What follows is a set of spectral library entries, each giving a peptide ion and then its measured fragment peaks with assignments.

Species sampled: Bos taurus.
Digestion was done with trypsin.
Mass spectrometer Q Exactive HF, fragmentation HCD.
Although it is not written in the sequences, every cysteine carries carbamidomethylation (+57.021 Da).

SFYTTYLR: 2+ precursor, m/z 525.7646
110.071,14
120.081,23 [imm F]
129.102,6
136.076,38 [imm Y]
147.113,8
157.097,18
162.092,8
167.082,7
169.134,17
171.113,6
173.129,5
175.119,42 [y1]
185.091,23
197.128,14
201.124,5
207.113,100 [a2]
215.142,6
217.136,5
223.110,6
227.486,5
235.107,17 [b2]
237.130,6
265.120,5
271.176,8 [y2-NH3]
288.169,5
288.204,7 [y2]
290.147,11
294.181,6
300.155,7
348.153,5
451.264,8 [y3]
466.767,5
469.720,5
472.323,9
473.325,16
474.771,6
475.270,36
475.773,49
502.225,18
522.311,10
552.314,19 [y4]
579.286,5
600.379,10
601.386,19
639.281,9
653.360,45 [y5]
676.338,10
706.434,7
736.366,9
763.438,7
764.449,20
765.450,34
798.410,10 [y6-H2O]
805.471,7
816.423,71 [y6]
834.468,7
850.480,5
851.480,33
852.482,90
862.462,7
938.437,7
948.538,6
949.536,28
950.539,29
ID confidence: 99%

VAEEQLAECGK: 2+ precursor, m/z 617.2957
110.070,5
129.102,19 [y1-H2O]
130.086,7 [y1-NH3]
143.118,15 [a2]
147.113,35 [y1]
169.133,9
171.112,26 [b2]
175.119,20
185.164,7
201.087,8
204.134,7 [y2]
213.161,5
228.170,10
231.099,10
241.081,14
244.093,14
246.181,88
259.092,97
260.197,9
271.177,7
288.203,21
300.154,5 [b3]
326.170,13
340.161,7
341.150,8
354.166,30
358.127,13
359.266,34
364.164,20 [y3]
369.139,7
372.176,100
374.241,5
418.267,6
425.242,6
443.254,10
471.247,21
475.195,6 [y4-H2O]
488.307,14
493.208,14 [y4]
502.298,5
514.261,5
564.241,27 [y5]
565.585,5
587.801,26
599.340,74
600.333,35
643.307,5
677.324,20 [y6]
697.346,14
742.823,6
757.344,13
788.360,10 [y7-NH3]
796.424,5
799.345,26
800.387,9
805.387,10 [y7]
828.383,13
876.392,7
893.477,14
929.421,7
934.426,13 [y8]
957.427,12
1063.469,14 [y9]
1134.512,12 [y10]
ID confidence: 99%